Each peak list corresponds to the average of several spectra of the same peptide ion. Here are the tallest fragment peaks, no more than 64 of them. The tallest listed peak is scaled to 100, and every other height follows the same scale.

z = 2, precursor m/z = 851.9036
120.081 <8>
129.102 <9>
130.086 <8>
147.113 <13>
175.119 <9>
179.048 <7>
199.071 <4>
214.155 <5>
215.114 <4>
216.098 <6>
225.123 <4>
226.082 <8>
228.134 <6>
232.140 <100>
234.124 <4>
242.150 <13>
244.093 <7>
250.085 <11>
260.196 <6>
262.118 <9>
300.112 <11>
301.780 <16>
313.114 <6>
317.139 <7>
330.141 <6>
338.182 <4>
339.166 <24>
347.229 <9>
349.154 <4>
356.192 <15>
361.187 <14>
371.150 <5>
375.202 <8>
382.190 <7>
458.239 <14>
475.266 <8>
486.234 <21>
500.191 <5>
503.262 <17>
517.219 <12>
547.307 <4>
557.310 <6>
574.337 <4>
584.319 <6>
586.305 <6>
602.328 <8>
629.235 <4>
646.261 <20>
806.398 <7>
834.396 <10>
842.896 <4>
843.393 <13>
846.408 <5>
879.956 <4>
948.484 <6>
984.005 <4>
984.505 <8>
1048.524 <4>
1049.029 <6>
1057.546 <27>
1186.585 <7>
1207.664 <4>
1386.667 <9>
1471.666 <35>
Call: C[+57.0215]RAEEPALNMLADGR
Match confidence: 90%
Calculated mass: 1701.7927 Da
Matched intensity: 47%
Bond coverage: 5 of 14
Species: Escherichia coli
Residues the ladder does not order: C1-R2, A3-E4, P6-D13
Interpreted peaks:
ion	m/z
y_1	175.119
y_2-NH3	215.114
internal-LN	228.134
y_2	232.140
internal-ADG	244.093
b_2-NH3	300.112
b_2	317.139
y_3-NH3	330.141
b_3-NH3	371.150
internal-RAEE	486.234
b_4-NH3	500.191
b_4	517.219
b_5-NH3	629.235
b_5	646.261
precursor-H2O++	842.896
precursor-NH3++	843.393
y_10	1057.546
y_11	1186.585
y_13	1386.667
b_13	1471.666

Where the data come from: The sample was taken from Escherichia coli. Ions fragmented via HCD.